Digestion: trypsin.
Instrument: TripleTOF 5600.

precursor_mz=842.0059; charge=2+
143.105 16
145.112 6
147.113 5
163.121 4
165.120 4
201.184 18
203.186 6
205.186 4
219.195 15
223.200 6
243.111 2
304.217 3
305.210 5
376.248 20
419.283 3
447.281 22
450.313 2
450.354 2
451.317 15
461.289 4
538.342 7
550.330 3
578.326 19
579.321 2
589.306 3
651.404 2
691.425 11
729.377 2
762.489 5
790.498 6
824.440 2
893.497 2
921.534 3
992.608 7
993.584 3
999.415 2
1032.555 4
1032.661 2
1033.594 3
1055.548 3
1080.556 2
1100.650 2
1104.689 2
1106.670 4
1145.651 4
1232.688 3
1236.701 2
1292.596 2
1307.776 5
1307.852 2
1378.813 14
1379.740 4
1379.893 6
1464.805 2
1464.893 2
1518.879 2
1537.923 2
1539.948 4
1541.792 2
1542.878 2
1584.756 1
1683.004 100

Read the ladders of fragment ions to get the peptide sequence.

In neutral form, the 2+ precursor at m/z 842.0059 has a mass of 1681.997 Da.

y ladder, read from the C-terminal end, beginning with water plus a proton (19.018):
y1 451.317: +432.299 = K(+304.21)
y2 538.342: +87.025 = S
y? 992.608: +454.266 = a gap, not read here
y? 1307.776: +315.168 = a gap, not read here
Step from the last y ion to MH+: 375.23 = A with the terminal +304.21

b ions: N-terminus first, starting mass one proton (1.007):
b1 376.248: +375.241 = A with the terminal +304.21
b2 447.281: +71.033 = A
b3 578.326: +131.045 = M
b4 691.425: +113.099 = L/I

These steps get as far as [+304.2054]-AAML[454.266]SK[+304.2054], leaving the gaps open. L = Leu or Ile.

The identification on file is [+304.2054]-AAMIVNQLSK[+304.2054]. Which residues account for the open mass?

454.266 = VNQL (calculated 454.254)
The peptide's calculated mass is 1682.001 Da.

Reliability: 98%
What each peak is:
  451.317 y1
  538.342 y2
  992.608 y6
  1307.776 y9
  376.248 b1
  447.281 b2
  578.326 b3
  691.425 b4
  1145.651 b8
  1232.688 b9
  550.330 a3
  1683.004 parent
  305.210 cleaved tag